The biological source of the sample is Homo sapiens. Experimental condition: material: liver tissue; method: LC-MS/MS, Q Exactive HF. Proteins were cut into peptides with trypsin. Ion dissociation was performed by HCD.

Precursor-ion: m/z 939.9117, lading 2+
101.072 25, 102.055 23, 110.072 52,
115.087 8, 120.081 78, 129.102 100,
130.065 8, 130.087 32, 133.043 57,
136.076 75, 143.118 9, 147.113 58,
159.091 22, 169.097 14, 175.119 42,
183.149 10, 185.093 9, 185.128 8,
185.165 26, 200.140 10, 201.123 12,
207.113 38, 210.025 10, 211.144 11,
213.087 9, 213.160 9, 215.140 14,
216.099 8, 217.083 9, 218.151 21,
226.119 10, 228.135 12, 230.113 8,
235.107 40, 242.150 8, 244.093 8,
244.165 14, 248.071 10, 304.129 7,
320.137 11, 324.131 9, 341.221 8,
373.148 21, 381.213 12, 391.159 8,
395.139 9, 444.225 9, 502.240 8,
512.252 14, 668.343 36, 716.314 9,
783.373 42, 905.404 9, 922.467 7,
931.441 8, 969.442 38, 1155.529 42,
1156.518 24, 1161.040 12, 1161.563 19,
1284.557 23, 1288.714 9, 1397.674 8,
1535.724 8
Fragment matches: Imm-E = 102.055, Imm-F = 120.081, y1-H2O = 129.102, y1-NH3 = 130.087, Imm-C(cam) = 133.043, Imm-Y = 136.076, y1 = 147.113, Imm-W = 159.091, y2-H2O = 200.140, y2-NH3 = 201.123, a2 = 207.113, y2 = 218.151, b2 = 235.107, int C(+57.02)S = 248.071, int GEW = 373.148, y3 = 381.213, b3 = 395.139, y4 = 512.252, y6 = 668.343, y7 = 783.373, y8 = 969.442, y10 = 1155.529, y11 = 1284.557
Proposed peptide: SFC(+57.02)SIEGEWN(+0.98)GVMYAK
P(correct): 90%
Formula: C83H119N19O27S2
Theoretical neutral mass: 1877.7964 Da
Precursor mass error: +6.6 ppm
Backbone bonds with an ion: 11 of 15
Organism: Homo sapiens
Observed mass: 1877.809 Da
Residues the ladder does not order: S1-F2, S4-I5, G7-E8, G11-V12